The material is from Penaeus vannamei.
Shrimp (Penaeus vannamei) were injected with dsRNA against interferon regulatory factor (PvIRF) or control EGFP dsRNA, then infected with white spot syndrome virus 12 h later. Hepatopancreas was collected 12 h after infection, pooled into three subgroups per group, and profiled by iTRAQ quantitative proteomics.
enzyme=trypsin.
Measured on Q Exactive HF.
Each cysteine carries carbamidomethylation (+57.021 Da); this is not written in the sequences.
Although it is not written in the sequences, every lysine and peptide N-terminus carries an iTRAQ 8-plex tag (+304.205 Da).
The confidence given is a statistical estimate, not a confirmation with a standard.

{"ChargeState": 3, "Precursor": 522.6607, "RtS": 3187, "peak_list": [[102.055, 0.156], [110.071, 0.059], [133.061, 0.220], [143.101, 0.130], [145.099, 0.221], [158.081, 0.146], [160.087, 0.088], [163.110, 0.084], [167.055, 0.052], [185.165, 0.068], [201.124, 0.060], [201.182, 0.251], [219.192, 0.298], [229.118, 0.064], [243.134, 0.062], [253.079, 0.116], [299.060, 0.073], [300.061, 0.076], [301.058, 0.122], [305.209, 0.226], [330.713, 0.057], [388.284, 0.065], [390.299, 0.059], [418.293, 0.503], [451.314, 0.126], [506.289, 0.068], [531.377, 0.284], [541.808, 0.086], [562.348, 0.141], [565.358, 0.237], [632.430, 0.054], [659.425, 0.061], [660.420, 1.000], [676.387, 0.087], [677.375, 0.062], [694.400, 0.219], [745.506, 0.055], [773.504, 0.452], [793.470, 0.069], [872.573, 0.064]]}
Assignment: LLELVEKN - near certain
Mods: only the fixed ones | Calculated monoisotopic mass: 1564.9650 Da | Intensity explained: 64% | Bonds covered: 7 of 7 | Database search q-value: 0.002 | Measured neutral mass: 1564.960 Da | Cleavage: one end was not made by the enzyme
Identified fragments: 133.061 y1 | 565.358 y2 | 694.400 y3 | 793.470 y4 | 418.293 b1 | 531.377 b2 | 660.420 b3 | 773.504 b4 | 872.573 b5 | 676.387 y3-18 | 677.375 y3-17 | 390.299 a1 | 632.430 a3 | 745.506 a4 | 201.124 int VE-28 | 229.118 int VE | 243.134 int LE | 562.348 int EK | 102.055 imm(E) | 305.209 intact tag